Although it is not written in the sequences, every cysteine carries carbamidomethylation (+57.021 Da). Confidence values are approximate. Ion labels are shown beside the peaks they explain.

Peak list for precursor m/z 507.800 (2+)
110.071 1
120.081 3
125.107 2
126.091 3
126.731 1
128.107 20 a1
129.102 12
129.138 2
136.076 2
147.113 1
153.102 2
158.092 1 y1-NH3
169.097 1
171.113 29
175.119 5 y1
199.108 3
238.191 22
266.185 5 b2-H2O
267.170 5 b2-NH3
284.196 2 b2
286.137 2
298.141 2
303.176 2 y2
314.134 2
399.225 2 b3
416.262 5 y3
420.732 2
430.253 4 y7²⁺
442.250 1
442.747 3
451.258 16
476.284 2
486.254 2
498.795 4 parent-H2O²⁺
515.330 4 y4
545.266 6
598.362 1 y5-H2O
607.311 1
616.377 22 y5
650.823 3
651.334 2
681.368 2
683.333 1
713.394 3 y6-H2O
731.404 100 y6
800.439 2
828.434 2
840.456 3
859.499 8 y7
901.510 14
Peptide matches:
- (+42.01)-IKDTVLQR [99%]
Bonds covered: 7 of 7 | From protein: Trifunctional purine biosynthetic protein adenosine-3 (GART, P22102) | Residues: 250-257 | Organism: Homo sapiens | Order not shown by the fragments: none

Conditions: The sample under study is from Homo sapiens. Protein extracts digested with trypsin, each sample separated into about 24 fractions, analysed by nanoLC-MS/MS on LTQ Orbitrap Velos or LTQ Orbitrap Elite. The enzyme used for digestion was trypsin. Note that fragmentation was by HCD.